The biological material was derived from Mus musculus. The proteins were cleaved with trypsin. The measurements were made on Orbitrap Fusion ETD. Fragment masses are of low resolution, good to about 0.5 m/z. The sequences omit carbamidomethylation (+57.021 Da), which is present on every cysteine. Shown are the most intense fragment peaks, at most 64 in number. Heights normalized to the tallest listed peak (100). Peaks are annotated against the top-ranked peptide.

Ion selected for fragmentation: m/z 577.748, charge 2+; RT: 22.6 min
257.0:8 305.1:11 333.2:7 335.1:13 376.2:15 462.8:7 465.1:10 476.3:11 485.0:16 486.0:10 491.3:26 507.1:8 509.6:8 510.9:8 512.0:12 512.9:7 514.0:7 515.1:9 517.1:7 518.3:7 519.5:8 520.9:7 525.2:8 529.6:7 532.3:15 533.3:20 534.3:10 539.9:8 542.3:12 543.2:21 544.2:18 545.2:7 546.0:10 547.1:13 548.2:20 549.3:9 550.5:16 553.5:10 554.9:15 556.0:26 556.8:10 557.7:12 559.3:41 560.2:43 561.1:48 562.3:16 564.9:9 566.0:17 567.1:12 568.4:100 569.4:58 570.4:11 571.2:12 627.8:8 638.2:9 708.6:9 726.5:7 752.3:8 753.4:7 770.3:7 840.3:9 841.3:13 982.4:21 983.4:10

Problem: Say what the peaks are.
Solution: y2 = 335.1; y4 = 491.3; y5 = 638.2; y6 = 752.3; y8 = 982.4; b5 = 517.1; y9-H2O++ = 518.3; prec-H2O++ = 568.4; y8 13C = 983.4

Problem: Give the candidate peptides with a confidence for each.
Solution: TADDNFGVCR
How sure: 98%

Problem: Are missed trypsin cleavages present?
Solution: Missed sites: 0.

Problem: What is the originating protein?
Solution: A disintegrin and metalloproteinase with thrombospondin motifs 2 (Adamts2, Q8C9W3), residues 1005 to 1014.

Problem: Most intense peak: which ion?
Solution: That's prec-H2O++ at m/z 568.4, in other words the whole peptide after loss of water.